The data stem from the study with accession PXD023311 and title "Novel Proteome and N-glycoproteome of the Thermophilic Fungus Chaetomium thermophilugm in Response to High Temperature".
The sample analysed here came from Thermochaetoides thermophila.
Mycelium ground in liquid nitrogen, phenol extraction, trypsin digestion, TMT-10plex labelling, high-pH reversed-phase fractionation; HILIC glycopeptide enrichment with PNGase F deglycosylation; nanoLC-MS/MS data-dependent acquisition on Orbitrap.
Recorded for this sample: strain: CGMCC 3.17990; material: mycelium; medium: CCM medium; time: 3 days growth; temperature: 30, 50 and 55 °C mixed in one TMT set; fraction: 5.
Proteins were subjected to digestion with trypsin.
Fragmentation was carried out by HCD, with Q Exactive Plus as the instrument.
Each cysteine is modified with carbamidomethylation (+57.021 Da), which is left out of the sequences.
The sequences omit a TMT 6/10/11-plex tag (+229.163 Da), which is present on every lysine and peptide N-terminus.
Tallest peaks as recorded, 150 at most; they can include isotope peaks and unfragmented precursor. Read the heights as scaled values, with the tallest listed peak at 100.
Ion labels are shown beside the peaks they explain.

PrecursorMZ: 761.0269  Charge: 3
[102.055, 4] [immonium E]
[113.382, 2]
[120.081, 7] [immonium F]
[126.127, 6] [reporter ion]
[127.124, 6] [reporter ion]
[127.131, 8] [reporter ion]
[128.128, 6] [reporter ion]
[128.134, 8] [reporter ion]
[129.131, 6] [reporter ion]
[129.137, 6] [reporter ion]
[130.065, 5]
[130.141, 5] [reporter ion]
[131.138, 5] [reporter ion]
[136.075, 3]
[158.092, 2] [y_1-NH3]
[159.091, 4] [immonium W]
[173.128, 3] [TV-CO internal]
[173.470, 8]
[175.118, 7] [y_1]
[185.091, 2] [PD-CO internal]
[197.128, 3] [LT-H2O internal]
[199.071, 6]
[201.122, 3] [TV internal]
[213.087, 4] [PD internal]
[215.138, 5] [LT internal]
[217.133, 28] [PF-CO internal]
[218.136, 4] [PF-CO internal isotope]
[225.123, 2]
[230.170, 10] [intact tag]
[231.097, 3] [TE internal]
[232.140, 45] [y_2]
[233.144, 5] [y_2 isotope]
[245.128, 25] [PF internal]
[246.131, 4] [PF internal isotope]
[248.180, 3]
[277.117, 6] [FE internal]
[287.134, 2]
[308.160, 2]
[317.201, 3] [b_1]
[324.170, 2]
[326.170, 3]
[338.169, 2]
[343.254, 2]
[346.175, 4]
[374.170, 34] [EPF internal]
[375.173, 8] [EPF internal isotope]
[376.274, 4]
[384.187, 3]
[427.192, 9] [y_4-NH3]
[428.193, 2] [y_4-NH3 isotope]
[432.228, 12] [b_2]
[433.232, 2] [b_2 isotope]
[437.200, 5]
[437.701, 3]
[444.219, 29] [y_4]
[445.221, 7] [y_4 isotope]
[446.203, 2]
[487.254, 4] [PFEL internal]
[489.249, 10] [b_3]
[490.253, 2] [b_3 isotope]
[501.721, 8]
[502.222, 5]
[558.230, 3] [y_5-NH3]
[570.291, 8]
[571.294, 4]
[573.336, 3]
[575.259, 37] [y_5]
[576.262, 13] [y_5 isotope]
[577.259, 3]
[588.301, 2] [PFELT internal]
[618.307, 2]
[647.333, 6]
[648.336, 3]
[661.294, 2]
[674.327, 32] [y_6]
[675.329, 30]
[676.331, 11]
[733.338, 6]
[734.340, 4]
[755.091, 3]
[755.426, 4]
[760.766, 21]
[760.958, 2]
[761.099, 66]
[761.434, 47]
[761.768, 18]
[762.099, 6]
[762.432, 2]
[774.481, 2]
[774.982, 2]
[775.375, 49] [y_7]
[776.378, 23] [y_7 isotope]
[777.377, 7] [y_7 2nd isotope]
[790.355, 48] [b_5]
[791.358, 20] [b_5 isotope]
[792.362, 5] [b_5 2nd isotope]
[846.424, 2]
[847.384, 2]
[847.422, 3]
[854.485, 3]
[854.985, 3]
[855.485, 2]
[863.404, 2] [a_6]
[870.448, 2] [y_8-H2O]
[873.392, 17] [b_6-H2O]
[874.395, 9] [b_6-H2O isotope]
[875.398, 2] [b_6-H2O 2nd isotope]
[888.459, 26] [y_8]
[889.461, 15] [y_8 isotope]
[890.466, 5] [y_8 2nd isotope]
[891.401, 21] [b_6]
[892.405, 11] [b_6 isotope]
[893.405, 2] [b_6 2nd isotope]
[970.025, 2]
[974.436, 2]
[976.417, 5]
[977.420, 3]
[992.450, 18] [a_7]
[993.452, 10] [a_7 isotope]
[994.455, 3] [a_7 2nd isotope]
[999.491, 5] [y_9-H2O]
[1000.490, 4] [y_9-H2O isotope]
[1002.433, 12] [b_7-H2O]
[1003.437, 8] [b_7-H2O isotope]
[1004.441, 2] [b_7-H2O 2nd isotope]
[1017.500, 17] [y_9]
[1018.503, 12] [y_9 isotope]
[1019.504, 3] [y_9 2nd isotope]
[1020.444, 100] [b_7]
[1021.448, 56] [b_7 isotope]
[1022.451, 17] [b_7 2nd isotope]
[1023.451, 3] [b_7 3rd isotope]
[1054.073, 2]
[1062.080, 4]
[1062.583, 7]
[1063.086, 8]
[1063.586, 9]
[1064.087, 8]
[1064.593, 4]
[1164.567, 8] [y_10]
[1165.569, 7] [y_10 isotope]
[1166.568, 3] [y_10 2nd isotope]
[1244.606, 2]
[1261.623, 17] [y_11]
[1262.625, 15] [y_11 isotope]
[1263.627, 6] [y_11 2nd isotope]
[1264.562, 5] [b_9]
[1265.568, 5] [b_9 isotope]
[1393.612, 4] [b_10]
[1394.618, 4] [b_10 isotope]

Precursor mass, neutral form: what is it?
Take the m/z, subtract 1.00728, multiply what remains by 3, and you get 2280.059 Da.

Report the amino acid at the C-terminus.
The residue is arginine (R).

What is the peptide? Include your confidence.
SDGWDTEPFELTVMPDGR
Confidence: confident

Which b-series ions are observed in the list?
b1, b2, b3, b5, b6, b7, b9 and b10.

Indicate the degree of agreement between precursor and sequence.
From the calculated m/z, 761.0263, an error of +0.8 ppm follows.

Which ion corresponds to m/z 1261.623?
m/z 1261.623 is labelled y_11, which refers to the last 11 residues (PFELTVMPDGR), charge 1+.

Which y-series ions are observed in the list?
y1, y2, y4, y5, y6, y7, y8, y9, y10 and y11.